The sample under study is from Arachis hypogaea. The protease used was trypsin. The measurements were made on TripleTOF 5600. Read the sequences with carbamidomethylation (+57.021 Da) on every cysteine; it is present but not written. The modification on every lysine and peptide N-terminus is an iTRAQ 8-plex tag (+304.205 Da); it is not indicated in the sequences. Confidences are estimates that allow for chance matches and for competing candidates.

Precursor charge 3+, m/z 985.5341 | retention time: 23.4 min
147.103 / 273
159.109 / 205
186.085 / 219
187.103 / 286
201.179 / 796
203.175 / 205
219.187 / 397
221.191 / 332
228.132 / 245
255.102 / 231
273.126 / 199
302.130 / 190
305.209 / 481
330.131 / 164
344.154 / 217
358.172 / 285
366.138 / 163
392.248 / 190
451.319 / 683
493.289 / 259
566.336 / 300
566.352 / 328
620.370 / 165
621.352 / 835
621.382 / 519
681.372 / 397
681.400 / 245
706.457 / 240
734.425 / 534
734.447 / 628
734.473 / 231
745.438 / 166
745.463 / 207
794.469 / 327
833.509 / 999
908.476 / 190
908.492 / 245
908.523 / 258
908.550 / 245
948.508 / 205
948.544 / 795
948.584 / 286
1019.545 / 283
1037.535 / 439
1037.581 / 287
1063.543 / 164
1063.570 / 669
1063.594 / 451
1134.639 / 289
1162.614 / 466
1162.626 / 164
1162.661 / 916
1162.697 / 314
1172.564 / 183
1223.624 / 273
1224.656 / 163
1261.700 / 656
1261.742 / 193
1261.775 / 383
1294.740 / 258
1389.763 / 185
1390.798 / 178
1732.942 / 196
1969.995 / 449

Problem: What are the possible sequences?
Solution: STQIVDNVVQGSQASVENIDDK (prob. 0.99)

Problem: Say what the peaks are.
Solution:
| m/z | ion |
|---|---|
| 451.32 | y1 +K |
| 566.35 | y2 +D |
| 681.37 | y3 +D |
| 794.47 | y4 +I |
| 908.49 | y5 +N |
| 1037.54 | y6 +E |
| 1223.62 | y8 +SV |
| 392.25 | b1 +S |
| 493.29 | b2 +T |
| 621.35 | b3 +Q |
| 734.43 | b4 +I |
| 833.51 | b5 +V |
| 948.54 | b6 +D |
| 1019.55 | y6-H2O |
| 344.15 | GSQA internal |

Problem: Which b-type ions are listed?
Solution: b1, b2, b3, b4, b5 and b6.

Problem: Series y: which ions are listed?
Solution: y1, y2, y3, y4, y5, y6 and y8.

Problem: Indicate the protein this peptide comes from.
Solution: Protein SIEVE ELEMENT OCCLUSION B (DS421_19g660000, A0A6B9V9X0), residues 59 to 80 (shared; other genes: 1).

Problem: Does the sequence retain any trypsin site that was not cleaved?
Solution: No site was missed.